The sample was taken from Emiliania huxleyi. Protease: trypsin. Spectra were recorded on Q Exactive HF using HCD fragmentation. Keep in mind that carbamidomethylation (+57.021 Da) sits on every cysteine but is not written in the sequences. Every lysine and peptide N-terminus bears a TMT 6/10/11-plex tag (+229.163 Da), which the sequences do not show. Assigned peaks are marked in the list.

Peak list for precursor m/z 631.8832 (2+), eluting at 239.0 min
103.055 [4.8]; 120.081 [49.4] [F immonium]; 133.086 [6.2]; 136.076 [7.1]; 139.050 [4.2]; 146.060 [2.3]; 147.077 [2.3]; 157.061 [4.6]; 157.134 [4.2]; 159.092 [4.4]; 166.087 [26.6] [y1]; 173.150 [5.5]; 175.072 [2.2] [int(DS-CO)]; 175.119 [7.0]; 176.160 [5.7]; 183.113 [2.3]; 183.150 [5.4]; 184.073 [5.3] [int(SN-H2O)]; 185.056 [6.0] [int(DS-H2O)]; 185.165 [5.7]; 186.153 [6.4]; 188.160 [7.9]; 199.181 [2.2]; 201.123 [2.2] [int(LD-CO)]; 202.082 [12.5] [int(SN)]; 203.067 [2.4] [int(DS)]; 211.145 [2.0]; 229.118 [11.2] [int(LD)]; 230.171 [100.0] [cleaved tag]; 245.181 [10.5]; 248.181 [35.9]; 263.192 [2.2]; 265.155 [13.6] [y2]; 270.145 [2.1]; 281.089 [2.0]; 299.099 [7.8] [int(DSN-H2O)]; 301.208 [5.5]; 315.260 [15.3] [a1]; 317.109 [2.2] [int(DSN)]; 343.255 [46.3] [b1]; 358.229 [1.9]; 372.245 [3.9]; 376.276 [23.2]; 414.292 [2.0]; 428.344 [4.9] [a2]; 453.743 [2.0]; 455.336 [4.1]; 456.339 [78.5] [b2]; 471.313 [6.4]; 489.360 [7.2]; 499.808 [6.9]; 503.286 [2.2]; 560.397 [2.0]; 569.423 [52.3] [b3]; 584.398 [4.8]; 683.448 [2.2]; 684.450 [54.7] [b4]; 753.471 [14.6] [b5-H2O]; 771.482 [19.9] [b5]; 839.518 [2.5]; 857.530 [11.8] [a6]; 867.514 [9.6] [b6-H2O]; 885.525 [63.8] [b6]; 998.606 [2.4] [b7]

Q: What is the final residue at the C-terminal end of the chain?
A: The residue is phenylalanine (F).

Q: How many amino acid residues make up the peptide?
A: Residues: 9.

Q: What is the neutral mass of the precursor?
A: 1261.752 Da; that is (m/z − 1.00728) times 2.

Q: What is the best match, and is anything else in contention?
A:
1) LLLDSNLVF [very high, 99%]

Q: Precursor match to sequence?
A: Calc. m/z 631.8815, error +2.7 ppm.